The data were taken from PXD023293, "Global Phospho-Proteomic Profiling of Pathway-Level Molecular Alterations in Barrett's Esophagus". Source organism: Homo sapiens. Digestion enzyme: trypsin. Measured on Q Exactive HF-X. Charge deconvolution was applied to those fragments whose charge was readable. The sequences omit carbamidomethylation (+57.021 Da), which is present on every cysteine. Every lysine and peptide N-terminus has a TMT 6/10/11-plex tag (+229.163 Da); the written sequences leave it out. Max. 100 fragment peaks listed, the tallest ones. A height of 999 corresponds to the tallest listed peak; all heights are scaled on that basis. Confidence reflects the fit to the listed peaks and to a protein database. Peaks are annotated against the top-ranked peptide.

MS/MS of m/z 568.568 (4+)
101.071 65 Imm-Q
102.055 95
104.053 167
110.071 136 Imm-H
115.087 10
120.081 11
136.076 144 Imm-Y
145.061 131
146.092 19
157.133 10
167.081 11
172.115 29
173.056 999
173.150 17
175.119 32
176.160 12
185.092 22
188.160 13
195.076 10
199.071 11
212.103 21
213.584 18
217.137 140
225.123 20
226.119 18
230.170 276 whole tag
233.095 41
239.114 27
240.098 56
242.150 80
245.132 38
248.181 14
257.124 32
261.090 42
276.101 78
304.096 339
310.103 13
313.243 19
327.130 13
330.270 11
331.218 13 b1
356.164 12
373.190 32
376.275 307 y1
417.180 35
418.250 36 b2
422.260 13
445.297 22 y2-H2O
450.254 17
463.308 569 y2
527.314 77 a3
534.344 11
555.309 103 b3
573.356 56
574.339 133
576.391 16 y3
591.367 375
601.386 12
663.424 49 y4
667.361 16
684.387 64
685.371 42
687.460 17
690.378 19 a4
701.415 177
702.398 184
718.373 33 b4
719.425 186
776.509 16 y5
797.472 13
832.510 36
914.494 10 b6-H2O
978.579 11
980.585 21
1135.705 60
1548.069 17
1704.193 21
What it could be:
  TSHYLTPQSNHLSLSK, near certain, 99%
Chemical formula: C95[13C]8H165N25[15N]2O30
Explained intensity: 31%
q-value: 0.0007
Source protein: Rapamycin-insensitive companion of mTOR (RICTOR, Q6R327)
Location: 1266-1281
Protein's organism: Homo sapiens
Precursor neutral mass: 2270.243 Da
Stretches of unproven order: L5-H11